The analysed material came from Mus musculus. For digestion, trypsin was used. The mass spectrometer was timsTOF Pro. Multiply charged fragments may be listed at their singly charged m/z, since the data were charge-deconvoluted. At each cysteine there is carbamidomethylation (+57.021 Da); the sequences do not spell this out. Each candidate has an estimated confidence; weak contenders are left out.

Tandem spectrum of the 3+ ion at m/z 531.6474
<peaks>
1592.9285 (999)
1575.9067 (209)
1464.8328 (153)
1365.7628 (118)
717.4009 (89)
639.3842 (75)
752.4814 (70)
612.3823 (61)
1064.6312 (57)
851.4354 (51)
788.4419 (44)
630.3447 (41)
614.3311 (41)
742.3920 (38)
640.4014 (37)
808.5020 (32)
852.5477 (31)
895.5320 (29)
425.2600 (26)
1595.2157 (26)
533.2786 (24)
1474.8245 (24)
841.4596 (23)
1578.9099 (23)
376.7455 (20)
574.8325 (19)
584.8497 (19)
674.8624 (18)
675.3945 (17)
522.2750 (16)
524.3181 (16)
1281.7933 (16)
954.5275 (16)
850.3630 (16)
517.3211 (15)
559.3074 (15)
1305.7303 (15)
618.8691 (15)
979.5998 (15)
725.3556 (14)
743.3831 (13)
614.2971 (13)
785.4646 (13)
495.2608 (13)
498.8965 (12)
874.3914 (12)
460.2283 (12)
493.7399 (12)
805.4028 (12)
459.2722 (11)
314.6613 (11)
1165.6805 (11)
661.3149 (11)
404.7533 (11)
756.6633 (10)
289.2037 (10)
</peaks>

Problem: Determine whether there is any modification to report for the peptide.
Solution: Yes. On the peptide: hydroxyisobutyrylation on K9.

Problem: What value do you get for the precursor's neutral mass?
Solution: Take the m/z, subtract 1.00728, multiply what remains by 3, and you get 1591.920 Da.

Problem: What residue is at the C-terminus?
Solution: R, arginine.

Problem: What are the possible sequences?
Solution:
  KVEAWQVLK[hydroxyisobutyryl]HLR, 90%

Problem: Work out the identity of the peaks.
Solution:
* 376.7455 = y5^2+
* 425.2600 = y3
* 574.8325 = y8-NH3^2+
* 584.8497 = b9^2+
* 614.3311 = b5
* 618.8691 = y9^2+
* 639.3842 = y4
* 674.8624 = y10-NH3^2+
* 725.3556 = b6-NH3
* 742.3920 = b6
* 752.4814 = y5
* 841.4596 = b7
* 954.5275 = b8
* 979.5998 = y7
* 1165.6805 = y8
* 1305.7303 = b10
* 1365.7628 = y10
* 1464.8328 = y11
* 1592.9285 = prec

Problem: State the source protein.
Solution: Extracellular calcium-sensing receptor (Casr, Q9QY96), residues 454 to 465.

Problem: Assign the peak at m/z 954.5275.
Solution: m/z 954.5275 represents b8, namely the first 8 residues (KVEAWQVL), charge 1+.

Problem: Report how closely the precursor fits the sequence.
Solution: We calculate m/z 531.6472, so the error is +0.3 ppm.

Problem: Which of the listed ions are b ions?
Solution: b5, b6, b7, b8, b9 and b10.